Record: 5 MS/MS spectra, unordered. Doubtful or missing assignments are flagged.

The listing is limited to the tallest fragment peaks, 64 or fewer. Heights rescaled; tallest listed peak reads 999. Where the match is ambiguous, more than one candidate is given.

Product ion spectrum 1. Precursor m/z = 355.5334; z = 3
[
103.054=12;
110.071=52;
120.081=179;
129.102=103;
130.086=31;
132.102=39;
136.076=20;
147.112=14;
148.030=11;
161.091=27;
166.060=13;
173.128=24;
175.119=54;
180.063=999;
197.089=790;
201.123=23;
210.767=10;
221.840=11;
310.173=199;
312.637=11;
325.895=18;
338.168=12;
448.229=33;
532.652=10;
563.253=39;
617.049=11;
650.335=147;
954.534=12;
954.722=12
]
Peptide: no reliable match

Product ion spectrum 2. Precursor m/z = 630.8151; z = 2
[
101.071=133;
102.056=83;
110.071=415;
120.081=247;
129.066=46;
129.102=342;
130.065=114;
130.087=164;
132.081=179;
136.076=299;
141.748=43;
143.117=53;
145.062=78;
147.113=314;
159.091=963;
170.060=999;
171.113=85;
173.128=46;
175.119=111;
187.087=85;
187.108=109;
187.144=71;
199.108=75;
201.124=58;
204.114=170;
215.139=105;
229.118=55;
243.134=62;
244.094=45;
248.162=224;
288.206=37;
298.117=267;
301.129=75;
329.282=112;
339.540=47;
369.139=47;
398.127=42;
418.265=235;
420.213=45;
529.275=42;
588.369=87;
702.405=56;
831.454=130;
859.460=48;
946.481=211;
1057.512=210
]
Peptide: WQDENGLGITK, confident
Precursor error: +0.8 ppm | Source protein: Utp18 protein (DASC09_044620, A0AAV5QQI8)
Ion assignments: {"y1": 147.113, "y2": 248.162, "y4": 418.265, "y6": 588.369, "y8": 831.454, "y9": 946.481, "y1-18": 129.102, "y1-17": 130.087, "y10-17": 1057.512, "b2-17": 298.117, "imm. Q": 101.071, "imm. E": 102.056, "imm. W": 159.091}

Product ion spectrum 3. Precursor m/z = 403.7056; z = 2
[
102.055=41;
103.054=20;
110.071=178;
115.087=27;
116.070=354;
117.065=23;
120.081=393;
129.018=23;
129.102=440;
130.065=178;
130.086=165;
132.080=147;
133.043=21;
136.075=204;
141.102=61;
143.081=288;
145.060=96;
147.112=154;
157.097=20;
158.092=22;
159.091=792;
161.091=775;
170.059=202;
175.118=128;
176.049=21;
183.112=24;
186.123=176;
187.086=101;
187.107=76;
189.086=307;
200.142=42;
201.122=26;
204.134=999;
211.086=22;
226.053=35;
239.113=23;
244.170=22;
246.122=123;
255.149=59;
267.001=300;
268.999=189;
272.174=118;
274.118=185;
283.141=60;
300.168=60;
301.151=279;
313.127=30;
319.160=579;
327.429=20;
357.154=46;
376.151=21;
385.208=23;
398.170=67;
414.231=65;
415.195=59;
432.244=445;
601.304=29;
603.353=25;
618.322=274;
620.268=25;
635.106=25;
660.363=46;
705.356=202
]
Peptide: TSWLDGK, probable
Precursor error: -0.5 ppm | Source protein: Peptidyl-prolyl cis-trans isomerase (DASC09_038930, A0AAV5QQZ5)
Ion assignments: {"y1": 147.112, "y2": 204.134, "y3": 319.160, "y4": 432.244, "y5": 618.322, "y6": 705.356, "b2": 189.086, "y1-18": 129.102, "y1-17": 130.086, "y2-18": 186.123, "y2-17": 187.107, "y3-18": 301.151, "y4-18": 414.231, "b3-18": 357.154, "a2": 161.091, "int(SW-28)": 246.122, "int(WL-28)": 272.174, "int(SW)": 274.118, "int(WL)": 300.168, "int(WLD)": 415.195, "imm. W": 159.091}

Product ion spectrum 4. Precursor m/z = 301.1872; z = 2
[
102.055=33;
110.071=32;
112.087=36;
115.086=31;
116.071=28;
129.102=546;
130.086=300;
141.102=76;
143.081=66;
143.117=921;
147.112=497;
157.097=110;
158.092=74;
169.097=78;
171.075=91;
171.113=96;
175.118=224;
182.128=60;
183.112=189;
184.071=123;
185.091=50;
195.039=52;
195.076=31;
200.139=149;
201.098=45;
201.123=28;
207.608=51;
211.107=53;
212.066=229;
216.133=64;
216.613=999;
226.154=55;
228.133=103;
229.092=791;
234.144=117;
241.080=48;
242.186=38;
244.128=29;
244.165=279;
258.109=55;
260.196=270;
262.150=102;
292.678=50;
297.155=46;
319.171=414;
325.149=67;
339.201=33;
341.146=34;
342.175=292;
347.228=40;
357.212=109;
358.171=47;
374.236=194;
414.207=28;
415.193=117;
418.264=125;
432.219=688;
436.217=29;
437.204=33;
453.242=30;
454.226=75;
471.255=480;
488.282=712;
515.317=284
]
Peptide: unassigned

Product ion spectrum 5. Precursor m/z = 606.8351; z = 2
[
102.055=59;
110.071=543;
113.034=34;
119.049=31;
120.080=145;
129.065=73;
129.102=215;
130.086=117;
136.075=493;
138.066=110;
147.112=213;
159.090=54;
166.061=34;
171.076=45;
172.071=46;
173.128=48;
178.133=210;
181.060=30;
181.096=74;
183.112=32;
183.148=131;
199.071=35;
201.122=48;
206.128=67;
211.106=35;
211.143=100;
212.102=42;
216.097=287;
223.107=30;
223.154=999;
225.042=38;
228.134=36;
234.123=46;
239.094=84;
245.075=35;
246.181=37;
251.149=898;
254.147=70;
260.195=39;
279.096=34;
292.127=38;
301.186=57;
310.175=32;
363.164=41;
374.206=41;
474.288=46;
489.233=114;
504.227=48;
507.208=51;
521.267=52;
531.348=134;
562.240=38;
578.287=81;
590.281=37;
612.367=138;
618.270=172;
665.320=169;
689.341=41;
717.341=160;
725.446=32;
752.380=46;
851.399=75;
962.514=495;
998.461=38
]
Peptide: unidentified

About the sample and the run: The sample material stems from Saccharomycopsis capsularis. The study asks whether the conserved tRNA-Leu(CAG) gene in Saccharomycopsis yeasts contributes to translation of CUG codons as leucine, particularly in sporulation genes. This dataset holds proteomic peak lists from wild-type S. capsularis grown under sporulation conditions, used to detect the amino acid at CUG codon sites. Cells from YM agar (25 °C, 24 days) lysed and digested with LysC/trypsin using Preomics iST kit, with or without iST fractionation; C18 nanoLC, 60 or 180 min gradient, Q Exactive DDA top-12 HCD. The protease used was trypsin. Acquisition instrument: Q Exactive. Note that fragments of known charge are reported as if singly charged.